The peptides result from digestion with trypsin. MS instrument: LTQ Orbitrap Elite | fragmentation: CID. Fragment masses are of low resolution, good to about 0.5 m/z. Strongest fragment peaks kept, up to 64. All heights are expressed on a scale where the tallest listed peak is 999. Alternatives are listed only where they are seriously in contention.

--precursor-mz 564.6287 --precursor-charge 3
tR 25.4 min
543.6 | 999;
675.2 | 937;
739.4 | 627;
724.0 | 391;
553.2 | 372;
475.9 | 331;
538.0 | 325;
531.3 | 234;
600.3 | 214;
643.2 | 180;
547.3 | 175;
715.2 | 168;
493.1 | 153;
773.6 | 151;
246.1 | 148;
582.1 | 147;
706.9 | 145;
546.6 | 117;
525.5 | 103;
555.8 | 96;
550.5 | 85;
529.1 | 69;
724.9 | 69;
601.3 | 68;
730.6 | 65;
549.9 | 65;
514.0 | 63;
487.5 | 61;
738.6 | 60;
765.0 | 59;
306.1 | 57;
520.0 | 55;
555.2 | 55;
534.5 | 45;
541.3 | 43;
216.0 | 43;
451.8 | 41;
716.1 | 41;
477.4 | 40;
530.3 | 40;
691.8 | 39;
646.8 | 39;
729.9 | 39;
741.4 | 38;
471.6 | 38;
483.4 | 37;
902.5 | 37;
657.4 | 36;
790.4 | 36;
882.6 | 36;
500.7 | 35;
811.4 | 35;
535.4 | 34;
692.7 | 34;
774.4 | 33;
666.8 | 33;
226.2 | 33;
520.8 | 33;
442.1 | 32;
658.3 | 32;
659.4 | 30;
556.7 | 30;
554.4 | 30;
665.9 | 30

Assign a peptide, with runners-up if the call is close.
TNKGELM[+15.9949]SSKPQEVK, probability 0.99

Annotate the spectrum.
216.0 = b(2) | 246.1 = y(2) | 451.8 = y(8) 2+ | 493.1 = y(13) 3+ | 525.5 = y(9) 2+ | 531.3 = y(14) 3+ | 538.0 = b(10)-H2O 2+ | 546.6 = b(10) 2+ | 582.1 = y(10) 2+ | 600.3 = y(5) | 601.3 = y(5) isotope | 643.2 = b(6) | 675.2 = y(12) 2+ | 715.2 = b(13)-H2O 2+ or b(13)-NH3 2+ | 724.0 = b(13) 2+ | 739.4 = y(13) 2+ | 773.6 = b(14) 2+ | 790.4 = b(7) | 902.5 = y(8)